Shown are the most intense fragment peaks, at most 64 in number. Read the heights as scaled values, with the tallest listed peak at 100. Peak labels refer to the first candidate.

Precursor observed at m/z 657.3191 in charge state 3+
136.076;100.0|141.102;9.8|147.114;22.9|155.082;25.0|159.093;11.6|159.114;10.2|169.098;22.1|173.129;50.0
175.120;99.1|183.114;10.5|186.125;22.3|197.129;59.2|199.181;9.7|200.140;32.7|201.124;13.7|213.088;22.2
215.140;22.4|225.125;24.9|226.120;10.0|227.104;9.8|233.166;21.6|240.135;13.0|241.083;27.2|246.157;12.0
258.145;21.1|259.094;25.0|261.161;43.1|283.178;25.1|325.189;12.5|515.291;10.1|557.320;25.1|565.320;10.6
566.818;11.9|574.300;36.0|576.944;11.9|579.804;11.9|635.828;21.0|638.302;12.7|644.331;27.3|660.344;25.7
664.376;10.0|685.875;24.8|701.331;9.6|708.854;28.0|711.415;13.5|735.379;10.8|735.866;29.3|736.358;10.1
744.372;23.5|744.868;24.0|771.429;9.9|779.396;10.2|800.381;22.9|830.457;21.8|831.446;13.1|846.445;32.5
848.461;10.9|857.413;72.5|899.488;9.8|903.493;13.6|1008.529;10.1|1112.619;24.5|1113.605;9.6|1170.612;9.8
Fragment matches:
mz,ion
175.120,y1
197.129,a2
225.125,b2
515.291,y9^2
579.804,y10^2
635.828,y11-NH3^2
644.331,y11^2
708.854,y12^2
735.866,y13-NH3^2
744.372,y13^2
744.868,y13^2+i
800.381,y14-NH3^2
ID: [Gln->pyro-Glu]-QLEEAEEEAQRANASRR, very high
Modified residues: cyclisation to pyroglutamate on the N-terminus; Elemental formula: C78H128N28O32; Calculated monoisotopic mass: 1968.9249 Da; Precursor mass error: +5.3 ppm; Explained intensity: 26%; Bonds covered: 7 of 16; Source protein: Myosin-9 (MYH9, P35579); Protein positions: 1878-1894; Species: Homo sapiens

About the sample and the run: Species of origin: Homo sapiens. Digestion of the proteins employed trypsin. The mass spectrometer used was Q Exactive, with HCD as the fragmentation method.